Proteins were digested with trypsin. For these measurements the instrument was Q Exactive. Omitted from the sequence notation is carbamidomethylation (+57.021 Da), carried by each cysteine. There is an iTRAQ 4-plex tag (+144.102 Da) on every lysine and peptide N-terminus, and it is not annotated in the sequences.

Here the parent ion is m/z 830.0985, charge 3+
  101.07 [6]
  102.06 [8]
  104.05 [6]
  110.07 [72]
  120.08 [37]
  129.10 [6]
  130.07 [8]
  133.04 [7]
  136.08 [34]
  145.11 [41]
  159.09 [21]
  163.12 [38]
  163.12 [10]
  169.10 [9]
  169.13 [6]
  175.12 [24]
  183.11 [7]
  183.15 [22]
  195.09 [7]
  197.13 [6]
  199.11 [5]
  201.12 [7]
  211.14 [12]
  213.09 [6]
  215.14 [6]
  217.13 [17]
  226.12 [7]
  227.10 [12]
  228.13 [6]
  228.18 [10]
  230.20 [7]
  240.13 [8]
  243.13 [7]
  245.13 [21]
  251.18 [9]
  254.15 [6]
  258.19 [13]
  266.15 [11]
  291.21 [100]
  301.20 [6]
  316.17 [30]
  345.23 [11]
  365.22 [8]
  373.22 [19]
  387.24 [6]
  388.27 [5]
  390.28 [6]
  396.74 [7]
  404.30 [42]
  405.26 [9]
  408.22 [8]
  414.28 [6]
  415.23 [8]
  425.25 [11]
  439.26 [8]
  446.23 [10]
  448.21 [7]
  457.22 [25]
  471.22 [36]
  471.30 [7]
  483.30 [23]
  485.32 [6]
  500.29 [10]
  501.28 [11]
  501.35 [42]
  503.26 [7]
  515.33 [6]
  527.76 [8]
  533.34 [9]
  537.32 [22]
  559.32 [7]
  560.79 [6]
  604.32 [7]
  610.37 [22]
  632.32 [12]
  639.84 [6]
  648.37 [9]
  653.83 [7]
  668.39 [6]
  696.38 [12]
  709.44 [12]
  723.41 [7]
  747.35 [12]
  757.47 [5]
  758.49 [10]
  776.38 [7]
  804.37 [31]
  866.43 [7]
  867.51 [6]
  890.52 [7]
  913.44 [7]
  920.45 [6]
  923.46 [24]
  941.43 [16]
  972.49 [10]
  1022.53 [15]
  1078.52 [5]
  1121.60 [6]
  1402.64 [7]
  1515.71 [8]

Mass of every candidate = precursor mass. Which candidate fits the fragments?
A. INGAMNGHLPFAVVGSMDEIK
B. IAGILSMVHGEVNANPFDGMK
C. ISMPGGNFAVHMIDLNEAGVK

Option A.

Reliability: 99%
Peaks accounted for: 102.06 imm. E; 104.05 imm. M; 110.07 imm. H; 120.08 imm. F; 145.11 intact tag; 230.20 a(1); 258.19 b(1); 291.21 y(1); 316.17 internal PFA; 404.30 y(2); 415.23 internal PFAV; 500.29 b(4); 503.26 y(8)-NH3^2; 515.33 y(3)-H2O; 533.34 y(3); 639.84 b(11)-H2O^2; 648.37 y(4); 866.43 y(6); 923.46 y(7); 1022.53 y(8); 1121.60 y(9)